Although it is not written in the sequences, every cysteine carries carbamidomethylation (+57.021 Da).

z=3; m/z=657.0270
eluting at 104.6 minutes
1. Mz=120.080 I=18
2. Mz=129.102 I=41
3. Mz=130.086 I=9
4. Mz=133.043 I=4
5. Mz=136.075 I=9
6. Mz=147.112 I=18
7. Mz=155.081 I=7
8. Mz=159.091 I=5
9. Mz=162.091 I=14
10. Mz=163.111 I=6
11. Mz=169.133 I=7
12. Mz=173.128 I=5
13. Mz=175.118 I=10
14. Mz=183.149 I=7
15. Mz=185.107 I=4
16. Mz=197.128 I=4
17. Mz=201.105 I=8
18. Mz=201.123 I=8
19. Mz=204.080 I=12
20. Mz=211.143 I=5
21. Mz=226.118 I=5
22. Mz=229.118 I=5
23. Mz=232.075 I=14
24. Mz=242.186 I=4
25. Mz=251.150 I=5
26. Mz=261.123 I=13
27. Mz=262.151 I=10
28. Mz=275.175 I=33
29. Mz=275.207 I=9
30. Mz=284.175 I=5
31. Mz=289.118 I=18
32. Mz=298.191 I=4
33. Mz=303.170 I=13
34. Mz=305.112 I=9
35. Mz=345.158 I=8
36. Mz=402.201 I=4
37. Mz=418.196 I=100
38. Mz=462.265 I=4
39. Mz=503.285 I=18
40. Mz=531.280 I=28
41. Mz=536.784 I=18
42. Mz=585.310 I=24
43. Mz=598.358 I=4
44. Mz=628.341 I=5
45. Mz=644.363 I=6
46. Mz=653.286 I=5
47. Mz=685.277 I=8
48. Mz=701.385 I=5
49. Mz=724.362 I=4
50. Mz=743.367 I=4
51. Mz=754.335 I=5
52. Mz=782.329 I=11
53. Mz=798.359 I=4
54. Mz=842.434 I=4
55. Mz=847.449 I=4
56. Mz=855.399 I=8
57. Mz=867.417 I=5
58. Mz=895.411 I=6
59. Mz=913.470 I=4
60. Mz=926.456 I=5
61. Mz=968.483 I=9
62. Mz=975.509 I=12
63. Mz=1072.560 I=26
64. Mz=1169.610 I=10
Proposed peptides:
- (+26)-LYDILGVPPGASENELKK, 0.90
Calculated mass: 1968.0568 Da
Mass error: +1.2 ppm
Matched intensity: 60%
Bonds covered: 11 of 17
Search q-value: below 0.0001
Source protein: DnaJ homolog subfamily A member 2 (DNAJA2, O60884)
Residues whose order the peaks leave open: L1-Y2, G10-A11, S12-L16
Peak identities:
147.112  y1
275.207  y2
847.449  y7
975.509  y9
1072.560  y10
536.784  y10^2
1169.610  y11
585.310  y11^2
303.170  b2
418.196  b3
531.280  b4
644.363  b5
701.385  b6
129.102  y1-18
130.086  y1-17
275.175  a2
503.285  a4
155.081  internal-PG
169.133  internal-VP-28
197.128  internal-VP
201.123  internal-DI-28
226.118  internal-PGA
229.118  internal-DI
242.186  internal-LK
136.075  immonium Y

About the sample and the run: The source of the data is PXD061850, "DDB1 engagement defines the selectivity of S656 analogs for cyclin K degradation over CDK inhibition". In terms of species, the sample is from Homo sapiens. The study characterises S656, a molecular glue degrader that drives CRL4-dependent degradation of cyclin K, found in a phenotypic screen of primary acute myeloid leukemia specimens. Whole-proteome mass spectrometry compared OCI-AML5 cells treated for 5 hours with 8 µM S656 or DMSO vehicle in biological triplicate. Sample conditions: strain: OCI-AML5; material: cells. For digestion, trypsin was used. The fragmentation method was HCD, and the measurements were made on Q Exactive HF.